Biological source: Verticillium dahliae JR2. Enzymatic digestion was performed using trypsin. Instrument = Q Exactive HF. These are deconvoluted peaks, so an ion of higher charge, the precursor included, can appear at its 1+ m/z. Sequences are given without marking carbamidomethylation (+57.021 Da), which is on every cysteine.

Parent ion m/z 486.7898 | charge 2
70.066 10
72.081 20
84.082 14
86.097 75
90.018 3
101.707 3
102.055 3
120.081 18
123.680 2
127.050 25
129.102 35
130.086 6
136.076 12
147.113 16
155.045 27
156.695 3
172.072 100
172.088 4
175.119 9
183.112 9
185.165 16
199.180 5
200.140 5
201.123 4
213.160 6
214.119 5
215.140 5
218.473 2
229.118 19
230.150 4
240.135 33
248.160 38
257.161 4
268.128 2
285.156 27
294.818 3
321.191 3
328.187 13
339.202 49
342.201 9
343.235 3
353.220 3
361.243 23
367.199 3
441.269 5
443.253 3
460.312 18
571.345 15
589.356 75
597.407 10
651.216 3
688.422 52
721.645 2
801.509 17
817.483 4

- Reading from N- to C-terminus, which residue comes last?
  Lysine [K].

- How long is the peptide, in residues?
  Number of residues: 9.

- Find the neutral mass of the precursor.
  It is 971.565 Da, since (m/z − 1.00728) × 2 gives that value.

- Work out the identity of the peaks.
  [(147.113, "y1 +K"), (248.160, "y2 +T"), (361.243, "y3 +L"), (460.312, "y4 +V"), (589.356, "y5 +E"), (688.422, "y6 +V"), (801.509, "y7 +L"), (172.072, "b2 +GN"), (285.156, "b3 +L"), (129.102, "y1-H2O"), (130.086, "y1-NH3"), (230.150, "y2-H2O"), (343.235, "y3-H2O"), (571.345, "y5-H2O"), (155.045, "b2-NH3"), (268.128, "b3-NH3"), (367.199, "b4-NH3"), (257.161, "a3"), (185.165, "int. LV-CO"), (201.123, "int. VE-CO"), (213.160, "int. LV"), (215.140, "int. LT"), (229.118, "int. VE"), (328.187, "int. VEV"), (342.201, "int. LVE"), (441.269, "int. LVEV"), (443.253, "int. EVLT"), (72.081, "Imm-V"), (84.082, "Imm-K-NH3"), (86.097, "Imm-L/I"), (102.055, "Imm-E")]

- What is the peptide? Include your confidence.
  GNLVEVLTK
Est. probability: 99%